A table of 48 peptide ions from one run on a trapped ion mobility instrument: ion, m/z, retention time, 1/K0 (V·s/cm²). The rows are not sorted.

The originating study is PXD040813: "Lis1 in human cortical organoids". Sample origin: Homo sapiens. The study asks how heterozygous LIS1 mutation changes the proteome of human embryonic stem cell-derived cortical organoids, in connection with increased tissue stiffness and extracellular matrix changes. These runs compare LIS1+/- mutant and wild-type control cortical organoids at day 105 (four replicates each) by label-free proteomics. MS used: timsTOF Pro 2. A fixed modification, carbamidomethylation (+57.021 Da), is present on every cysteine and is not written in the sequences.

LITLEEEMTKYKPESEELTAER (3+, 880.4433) RT 55.7 min; 1/K0 = 1.043
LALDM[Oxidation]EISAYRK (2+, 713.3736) RT 38.9 min; 1/K0 = 0.983
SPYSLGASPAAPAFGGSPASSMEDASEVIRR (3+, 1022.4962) RT 62.6 min; 1/K0 = 1.069
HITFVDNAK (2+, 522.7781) RT 16.1 min; 1/K0 = 0.857
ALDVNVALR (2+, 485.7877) RT 43.0 min; 1/K0 = 0.810
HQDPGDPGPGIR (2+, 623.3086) RT 10.8 min; 1/K0 = 0.875
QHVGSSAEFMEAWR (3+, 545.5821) RT 44.7 min; 1/K0 = 0.778
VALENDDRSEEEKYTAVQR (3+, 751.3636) RT 25.5 min; 1/K0 = 0.934
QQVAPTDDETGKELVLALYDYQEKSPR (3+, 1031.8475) RT 63.0 min; 1/K0 = 1.169
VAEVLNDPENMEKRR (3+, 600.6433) RT 24.4 min; 1/K0 = 0.813
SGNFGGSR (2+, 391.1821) RT 0.6 min; 1/K0 = 0.715
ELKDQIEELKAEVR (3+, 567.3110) RT 46.5 min; 1/K0 = 0.827
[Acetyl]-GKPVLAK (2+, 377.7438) RT 19.7 min; 1/K0 = 0.705
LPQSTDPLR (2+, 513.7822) RT 25.5 min; 1/K0 = 0.820
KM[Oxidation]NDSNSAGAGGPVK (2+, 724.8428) RT 3.7 min; 1/K0 = 0.927
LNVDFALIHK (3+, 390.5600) RT 50.9 min; 1/K0 = 0.699
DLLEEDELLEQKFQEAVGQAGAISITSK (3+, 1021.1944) RT 97.7 min; 1/K0 = 1.035
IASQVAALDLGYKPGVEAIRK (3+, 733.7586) RT 49.7 min; 1/K0 = 0.971
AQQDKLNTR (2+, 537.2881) RT 2.2 min; 1/K0 = 0.822
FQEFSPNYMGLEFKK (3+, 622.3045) RT 57.2 min; 1/K0 = 0.852
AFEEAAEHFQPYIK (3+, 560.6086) RT 48.4 min; 1/K0 = 0.839
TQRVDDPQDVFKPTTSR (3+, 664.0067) RT 28.7 min; 1/K0 = 0.887
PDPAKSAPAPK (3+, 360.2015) RT 6.7 min; 1/K0 = 0.697
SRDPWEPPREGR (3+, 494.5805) RT 17.0 min; 1/K0 = 0.763
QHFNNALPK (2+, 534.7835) RT 12.1 min; 1/K0 = 0.873
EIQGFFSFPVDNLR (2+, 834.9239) RT 78.4 min; 1/K0 = 1.030
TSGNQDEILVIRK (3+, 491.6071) RT 28.4 min; 1/K0 = 0.746
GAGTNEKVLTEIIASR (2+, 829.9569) RT 47.8 min; 1/K0 = 1.074
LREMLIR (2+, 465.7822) RT 23.3 min; 1/K0 = 0.822
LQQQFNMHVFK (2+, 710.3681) RT 40.2 min; 1/K0 = 0.964
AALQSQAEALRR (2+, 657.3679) RT 17.9 min; 1/K0 = 0.942
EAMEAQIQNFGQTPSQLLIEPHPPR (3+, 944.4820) RT 64.2 min; 1/K0 = 1.081
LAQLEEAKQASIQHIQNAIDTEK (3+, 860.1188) RT 51.1 min; 1/K0 = 1.051
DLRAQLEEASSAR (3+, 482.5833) RT 39.1 min; 1/K0 = 0.752
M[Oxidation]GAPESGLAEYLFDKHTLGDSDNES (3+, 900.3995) RT 63.0 min; 1/K0 = 0.934
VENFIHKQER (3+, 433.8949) RT 8.7 min; 1/K0 = 0.690
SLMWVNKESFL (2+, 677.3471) RT 67.2 min; 1/K0 = 0.940
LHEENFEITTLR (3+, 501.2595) RT 43.3 min; 1/K0 = 0.775
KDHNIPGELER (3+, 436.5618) RT 14.6 min; 1/K0 = 0.718
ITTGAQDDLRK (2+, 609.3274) RT 10.0 min; 1/K0 = 0.900
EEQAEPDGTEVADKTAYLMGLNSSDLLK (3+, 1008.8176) RT 71.2 min; 1/K0 = 1.128
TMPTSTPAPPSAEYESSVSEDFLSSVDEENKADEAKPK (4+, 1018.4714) RT 60.2 min; 1/K0 = 1.078
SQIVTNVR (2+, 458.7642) RT 13.5 min; 1/K0 = 0.794
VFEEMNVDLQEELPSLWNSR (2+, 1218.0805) RT 85.7 min; 1/K0 = 1.233
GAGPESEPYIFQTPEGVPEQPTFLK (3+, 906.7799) RT 72.4 min; 1/K0 = 0.919
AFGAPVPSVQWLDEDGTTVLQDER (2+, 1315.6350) RT 79.4 min; 1/K0 = 1.255
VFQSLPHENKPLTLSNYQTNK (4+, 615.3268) RT 40.7 min; 1/K0 = 0.879
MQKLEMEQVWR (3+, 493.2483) RT 42.9 min; 1/K0 = 0.762